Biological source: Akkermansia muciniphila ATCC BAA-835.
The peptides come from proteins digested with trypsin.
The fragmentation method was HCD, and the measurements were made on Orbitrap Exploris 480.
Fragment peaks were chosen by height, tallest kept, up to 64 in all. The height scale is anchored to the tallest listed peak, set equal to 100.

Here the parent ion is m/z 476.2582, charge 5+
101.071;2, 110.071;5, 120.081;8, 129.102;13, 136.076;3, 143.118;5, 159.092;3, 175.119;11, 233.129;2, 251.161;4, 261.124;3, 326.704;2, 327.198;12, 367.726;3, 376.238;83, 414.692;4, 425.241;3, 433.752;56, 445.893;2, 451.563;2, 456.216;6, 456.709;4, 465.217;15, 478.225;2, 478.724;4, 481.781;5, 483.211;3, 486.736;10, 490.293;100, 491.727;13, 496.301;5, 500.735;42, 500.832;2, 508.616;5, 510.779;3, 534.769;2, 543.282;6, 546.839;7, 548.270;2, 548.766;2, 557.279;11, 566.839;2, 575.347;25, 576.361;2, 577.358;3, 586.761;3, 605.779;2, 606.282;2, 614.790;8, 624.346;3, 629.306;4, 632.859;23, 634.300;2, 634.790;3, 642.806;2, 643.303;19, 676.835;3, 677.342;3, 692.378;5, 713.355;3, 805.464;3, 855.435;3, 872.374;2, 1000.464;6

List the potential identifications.
KWNFHDTAIDGILDVRHAIR (prob. 99%)

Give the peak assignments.
110.071 [imm(H)] | 120.081 [imm(F)] | 159.092 [imm(W)] | 175.119 [y1] | 251.161 [y6^3] | 326.704 [y5^2] | 327.198 [y8^3] | 367.726 [y6-NH3^2] | 376.238 [y6^2] | 414.692 [b6^2] | 425.241 [y7-NH3^2] | 433.752 [y7^2] | 456.216 [b7-H2O^2] | 465.217 [b7^2] | 481.781 [y8-NH3^2] | 490.293 [y8^2] | 491.727 [b8-H2O^2] | 496.301 [y4] | 500.735 [b8^2] | 546.839 [y9^2] | 548.270 [b9-H2O^2] | 548.766 [b9-NH3^2] | 557.279 [b9^2] | 575.347 [y10^2] | 605.779 [b10-H2O^2] | 606.282 [b10-NH3^2] | 614.790 [b10^2] | 624.346 [y11-NH3^2] | 632.859 [y11^2] | 634.300 [b11-H2O^2] | 634.790 [b11-NH3^2] | 643.303 [b11^2] | 713.355 [b5] | 1000.464 [b8]

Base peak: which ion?
The peak at m/z 490.293 is the ion y8^2, which here means the last 8 residues (LDVRHAIR), charge 2+.

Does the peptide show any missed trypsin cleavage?
2, located after K1 and R16.

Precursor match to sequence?
Since the calculated m/z is 476.2563, the error works out to +4.0 ppm.

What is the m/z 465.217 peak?
m/z 465.217 is identified as b7^2, representing the first 7 residues (KWNFHDT), charge 2+.